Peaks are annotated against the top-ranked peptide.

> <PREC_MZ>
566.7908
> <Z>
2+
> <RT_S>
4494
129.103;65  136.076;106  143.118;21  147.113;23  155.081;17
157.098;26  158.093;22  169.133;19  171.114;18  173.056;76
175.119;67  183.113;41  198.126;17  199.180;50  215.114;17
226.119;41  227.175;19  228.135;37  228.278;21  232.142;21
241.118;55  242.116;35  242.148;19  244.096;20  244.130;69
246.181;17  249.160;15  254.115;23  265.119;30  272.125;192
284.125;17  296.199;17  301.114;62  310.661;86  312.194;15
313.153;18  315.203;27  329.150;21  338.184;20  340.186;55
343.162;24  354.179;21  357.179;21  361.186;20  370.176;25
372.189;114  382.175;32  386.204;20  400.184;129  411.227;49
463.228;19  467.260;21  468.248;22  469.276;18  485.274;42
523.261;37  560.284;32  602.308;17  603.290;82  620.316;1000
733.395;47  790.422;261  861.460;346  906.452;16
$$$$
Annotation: {"175.119": "y1 +R", "232.142": "y2 +G", "523.261": "y5 +GSF", "620.316": "y6 +P", "310.661": "y6^2", "733.395": "y7 +I", "790.422": "y8 +G", "861.460": "y9 +A", "173.056": "b2 +DG", "272.125": "b3 +V", "343.162": "b4 +A", "400.184": "b5 +G", "158.093": "y1-NH3", "215.114": "y2-NH3", "602.308": "y6-H2O", "603.290": "y6-NH3", "254.115": "b3-H2O", "382.175": "b5-H2O", "244.130": "a3", "372.189": "a5", "129.103": "int(GV-CO)", "143.118": "int(VA-CO)", "155.081": "int(PG)", "157.098": "int(GV)", "171.114": "int(VA)", "228.135": "int(GVA)", "242.116": "int(PGS)", "242.148": "int(AGI)"}
Call: DGVAGIPGSFGR
How sure: near certain
Competing matches: n/a
Modified residues: none | Chemical formula: C49H77N15O16 | Share of listed intensity explained: 73% | Bonds covered: 8 of 11 | From protein: Collagen IV NC1 domain-containing protein (A0A8R2LTC3) | Protein positions: 1455-1466 | Protein's organism: Bombyx mori | Measured neutral mass: 1131.567 Da

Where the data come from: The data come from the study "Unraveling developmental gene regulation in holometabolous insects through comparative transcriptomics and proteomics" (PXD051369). This one is from Bombyx mori. Sample conditions: material: whole animal; time: pupa, day 3 post-pupation; stage: pupa. Proteins were digested with trypsin. Spectra were acquired by HCD fragmentation; the instrument was Orbitrap Exploris 480.